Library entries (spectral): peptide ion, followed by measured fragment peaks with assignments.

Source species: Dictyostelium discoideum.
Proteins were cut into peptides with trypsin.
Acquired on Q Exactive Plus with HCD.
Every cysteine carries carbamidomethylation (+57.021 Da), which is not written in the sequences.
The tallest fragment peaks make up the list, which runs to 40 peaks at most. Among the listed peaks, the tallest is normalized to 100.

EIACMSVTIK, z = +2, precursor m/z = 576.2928
215.14|100% [a_2]
909.45|52% [y_8]
678.39|47% [y_6]
197.13|42%
136.08|34%
838.42|32% [y_7]
588.31|31%
547.34|30% [y_5]
147.11|29% [y_1]
129.10|26% [y_1-H2O]
178.05|26%
361.25|25% [y_3]
842.46|24%
187.14|23%
243.13|23% [b_2]
455.23|21% [y_8^2+]
129.07|20%
210.03|20%
175.12|19%
232.07|19% [int. AC]
133.04|19% [Imm-C(cam)]
199.14|18%
456.19|15% [b_4-H2O]
225.12|14% [b_2-H2O]
130.09|14% [y_1-NH3]
419.71|14% [y_7^2+]
171.15|12%
260.20|12% [y_2]
647.35|10%
478.28|10%
548.27|9%
296.16|9% [b_3-H2O]
421.74|9%
401.19|9%
365.18|9%
201.12|8% [int. VT]
187.11|8% [int. SV]
460.31|8% [y_4]
185.16|5%
169.10|5% [int. SV-H2O]
ID confidence: secure

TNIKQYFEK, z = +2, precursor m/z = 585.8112
136.08|100% [Imm-Y]
249.16|86%
894.43|74%
216.10|59% [b_2]
129.10|45% [y_1-H2O]
277.15|27%
147.11|23% [y_1]
130.09|19% [y_1-NH3]
842.44|19% [y_6]
731.37|16% [b_6-NH3]
175.12|12%
714.34|12% [y_5]
957.47|12%
258.15|12% [y_2-H2O]
129.07|11%
178.05|10%
780.35|10%
577.29|9% [precursor-NH3^2+]
576.26|8%
955.52|8% [y_7]
276.16|8% [y_2]
159.08|7%
131.08|7%
423.23|7% [y_3]
909.39|7%
696.34|7% [y_5-H2O]
171.08|7%
240.13|6%
697.32|6% [y_5-NH3]
283.14|6%
181.06|6%
651.31|6%
329.18|6% [b_3]
617.33|6%
371.23|5%
447.72|5%
422.26|5%
506.23|5%
231.10|5%
1007.51|5%
ID confidence: secure

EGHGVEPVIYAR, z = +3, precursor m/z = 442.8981
522.30|100% [y_4]
409.22|74% [y_3]
136.08|39% [Imm-Y]
609.26|37% [b_6]
353.66|33% [b_7^2+]
129.10|28%
175.12|28% [y_1]
805.38|22% [b_8]
359.72|20% [y_6^2+]
178.05|17%
480.22|17% [b_5]
227.10|17% [int. EP]
147.11|16%
363.14|15% [b_4-H2O]
169.13|15% [int. PV-CO]
591.25|14% [b_6-H2O]
381.15|14% [b_4]
246.16|14% [y_2]
542.28|14%
462.21|14% [b_5-H2O]
322.69|12%
130.09|12%
434.22|11%
197.13|11% [int. PV]
389.20|11%
158.09|10% [y_1-NH3]
621.37|10% [y_5]
306.12|10% [b_3-H2O]
261.66|10% [y_4^2+]
706.32|9% [b_7]
215.14|9%
344.66|8% [b_7-H2O^2+]
644.37|8%
196.06|8%
660.33|8%
718.43|8% [y_6]
311.16|8%
645.39|7%
249.16|7%
229.13|7% [y_2-NH3]
ID confidence: secure

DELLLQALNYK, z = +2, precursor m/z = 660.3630
245.08|100% [b_2]
358.16|63% [b_3]
849.48|46% [y_7]
136.08|38% [Imm-Y]
178.05|33%
217.08|32% [a_2]
856.53|30%
736.40|30% [y_6]
210.02|29%
242.15|28% [int. LQ]
175.12|27%
962.57|26% [y_8]
529.35|26%
471.25|24% [b_4]
424.22|24% [y_3]
129.10|23% [y_1-H2O]
643.44|19%
642.43|19%
310.18|19% [y_2]
537.30|12% [y_4]
608.34|12% [y_5]
584.33|11% [b_5]
741.50|11%
173.13|10%
150.97|9%
199.18|9%
130.07|8%
147.11|8% [y_1]
560.79|8%
202.08|8%
805.42|8%
226.12|7%
719.38|7% [y_6-NH3]
896.51|7% [b_8]
201.12|7%
288.20|7%
130.09|6% [y_1-NH3]
227.10|6%
133.08|6%
199.07|6%
ID confidence: secure

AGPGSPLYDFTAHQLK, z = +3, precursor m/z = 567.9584
525.27|100% [y_14^3+]
666.85|37% [y_11^2+]
136.08|33% [Imm-Y]
183.15|24%
129.10|17% [y_1-H2O]
155.08|17%
178.05|15%
787.41|14% [y_14^2+]
544.28|13% [y_15^3+]
738.88|13% [y_13^2+]
147.11|13% [y_1]
242.11|12% [int. PGS]
210.03|11%
130.09|11% [y_1-NH3]
596.35|11% [y_5]
1122.56|10% [y_9]
211.14|10%
458.76|10%
127.09|9%
490.30|9%
697.41|9%
352.16|8% [b_5-H2O]
175.12|7%
266.13|7%
519.60|7%
452.25|7% [int. PGSPL]
730.35|7%
844.47|7% [y_7]
959.50|7% [y_8]
818.48|7%
489.24|7% [int. PLYD]
129.07|6% [b_2]
562.29|6%
224.10|6% [int. PGS-H2O]
212.10|6% [int. GPG]
710.37|5% [y_12^2+]
370.17|5% [b_5]
371.23|5% [y_3-NH3]
519.27|5%
931.57|5%
ID confidence: secure

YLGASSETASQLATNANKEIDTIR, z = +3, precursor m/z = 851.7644
136.08|100% [Imm-Y]
249.16|74% [a_2]
1139.07|43% [y_22^2+]
277.15|31% [b_2]
334.18|26% [b_3]
178.05|25%
210.03|24%
1075.54|23% [y_20^2+ isotope]
389.25|21% [y_3]
1075.04|15% [y_20^2+]
1031.53|14% [y_19^2+]
175.12|13% [y_1]
1274.67|11% [y_11]
1345.71|10% [y_12]
171.11|10% [int. LG]
617.36|6% [y_5]
216.10|6% [int. SQ]
746.41|6% [y_6]
185.16|5%
129.10|5%
924.00|5%
1346.68|5%
1110.57|4% [y_21^2+]
988.01|4% [y_18^2+]
1275.65|4%
837.95|4%
244.17|4%
988.53|4% [y_8]
504.28|4% [y_4]
1585.82|3%
1973.03|3%
300.12|3%
771.63|3%
874.50|3% [y_7]
198.09|3% [int. SQ-H2O]
659.27|3%
1130.56|3% [y_22-NH3^2+]
1023.48|3%
1673.87|3% [y_15]
136.07|3%
ID confidence: secure